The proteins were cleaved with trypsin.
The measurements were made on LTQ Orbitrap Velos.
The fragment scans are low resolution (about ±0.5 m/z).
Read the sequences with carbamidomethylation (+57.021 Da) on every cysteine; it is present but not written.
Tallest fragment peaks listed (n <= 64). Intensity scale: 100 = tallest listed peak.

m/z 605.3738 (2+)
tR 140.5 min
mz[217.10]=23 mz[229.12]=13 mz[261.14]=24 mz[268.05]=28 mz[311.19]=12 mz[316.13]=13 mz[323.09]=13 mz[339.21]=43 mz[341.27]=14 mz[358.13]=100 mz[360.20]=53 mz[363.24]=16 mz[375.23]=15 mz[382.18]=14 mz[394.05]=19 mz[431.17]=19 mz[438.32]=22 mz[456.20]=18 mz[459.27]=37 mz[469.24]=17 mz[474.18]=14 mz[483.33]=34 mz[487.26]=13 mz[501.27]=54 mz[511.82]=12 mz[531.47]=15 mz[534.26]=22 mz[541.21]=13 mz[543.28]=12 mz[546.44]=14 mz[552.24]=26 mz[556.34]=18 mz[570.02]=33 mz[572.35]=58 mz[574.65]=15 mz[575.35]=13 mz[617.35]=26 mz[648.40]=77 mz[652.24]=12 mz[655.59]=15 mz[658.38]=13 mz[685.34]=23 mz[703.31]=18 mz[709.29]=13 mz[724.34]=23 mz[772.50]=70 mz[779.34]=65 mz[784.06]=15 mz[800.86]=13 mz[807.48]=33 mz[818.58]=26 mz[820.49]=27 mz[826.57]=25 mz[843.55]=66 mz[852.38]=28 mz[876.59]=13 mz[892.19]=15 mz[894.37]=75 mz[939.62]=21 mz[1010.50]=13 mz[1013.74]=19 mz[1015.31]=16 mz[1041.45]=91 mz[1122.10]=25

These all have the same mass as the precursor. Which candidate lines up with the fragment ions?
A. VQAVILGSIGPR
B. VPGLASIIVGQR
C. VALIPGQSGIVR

B, which is VPGLASIIVGQR. Matched b and y ions: 2 for A, 8 for B and 1 for C.

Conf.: near certain
Ions assigned:
339.21 → a4
360.20 → y3
438.32 → b5
459.27 → y4
572.35 → y5
685.34 → y6
772.50 → y7
843.55 → y8
1013.74 → y10